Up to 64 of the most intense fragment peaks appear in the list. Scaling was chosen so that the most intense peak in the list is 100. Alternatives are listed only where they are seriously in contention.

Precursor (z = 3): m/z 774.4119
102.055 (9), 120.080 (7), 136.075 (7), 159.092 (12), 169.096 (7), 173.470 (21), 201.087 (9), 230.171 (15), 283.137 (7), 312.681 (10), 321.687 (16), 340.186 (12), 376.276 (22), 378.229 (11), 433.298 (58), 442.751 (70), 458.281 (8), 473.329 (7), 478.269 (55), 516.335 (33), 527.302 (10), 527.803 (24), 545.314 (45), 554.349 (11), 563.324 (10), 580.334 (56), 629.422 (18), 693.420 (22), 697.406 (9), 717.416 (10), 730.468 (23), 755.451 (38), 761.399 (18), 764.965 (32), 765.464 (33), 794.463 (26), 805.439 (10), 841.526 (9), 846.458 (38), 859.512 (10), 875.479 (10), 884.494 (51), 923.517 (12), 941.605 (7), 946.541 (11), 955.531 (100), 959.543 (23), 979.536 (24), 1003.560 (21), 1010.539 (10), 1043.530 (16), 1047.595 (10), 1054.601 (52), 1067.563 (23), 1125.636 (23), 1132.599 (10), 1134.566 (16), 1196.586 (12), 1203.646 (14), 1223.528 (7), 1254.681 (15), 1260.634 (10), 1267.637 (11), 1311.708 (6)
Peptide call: [+229.1629]-DLSPLEAVAEGSETIM[+15.9949]GK[+229.1629]
Match confidence: 0.90
Modifications: a TMT 6/10/11-plex tag on the N-terminus, oxidation on M16 and a TMT 6/10/11-plex tag on K18; Chemical formula: C94[13C]8H171N21[15N]2O35S; Error: -4.3 ppm; Bond coverage: 15 of 17; Organism: Chlamydomonas reinhardtii; Measured neutral mass: 2320.214 Da; Residues whose order the peaks leave open: D1-L2, P4-L5
Peak labels:
102.055 9 Imm-E
120.080 7 n/a
136.075 7 n/a
159.092 12 n/a
169.096 7 n/a
173.470 21 n/a
201.087 9 int(EA)
230.171 15 tag ion
283.137 7 n/a
312.681 10 n/a
321.687 16 n/a
340.186 12 int(PLE)
376.276 22 y(1)
378.229 11 n/a
433.298 58 y(2)
442.751 70 n/a
458.281 8 b(2)
473.329 7 n/a
478.269 55 n/a
516.335 33 y(3)-CH4SO
527.302 10 b(3)-H2O
527.803 24 n/a
545.314 45 b(3)
554.349 11 n/a
563.324 10 n/a
580.334 56 y(3)
629.422 18 y(4)-CH4SO
693.420 22 y(4)
697.406 9 n/a
717.416 10 n/a
730.468 23 y(5)-CH4SO
755.451 38 b(5)
761.399 18 n/a
764.965 32 n/a
765.464 33 n/a
794.463 26 y(5)
805.439 10 n/a
841.526 9 n/a
846.458 38 n/a
859.512 10 y(6)-CH4SO
875.479 10 n/a
884.494 51 b(6)
923.517 12 y(6)
941.605 7 n/a
946.541 11 y(7)-CH4SO
955.531 100 b(7)
959.543 23 n/a
979.536 24 n/a
1003.560 21 y(8)-CH4SO
1010.539 10 y(7)
1043.530 16 n/a
1047.595 10 n/a
1054.601 52 b(8)
1067.563 23 y(8)
1125.636 23 b(9)
1132.599 10 y(9)-CH4SO
1134.566 16 n/a
1196.586 12 n/a
1203.646 14 y(10)-CH4SO
1223.528 7 n/a
1254.681 15 b(10)
1260.634 10 n/a
1267.637 11 y(10)
1311.708 6 b(11)

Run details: Sample origin: Chlamydomonas reinhardtii. Conditions of this sample: material: extracellular vesicles from culture medium. Digestion enzyme: trypsin. Acquisition details: instrument Orbitrap Fusion, fragmentation HCD.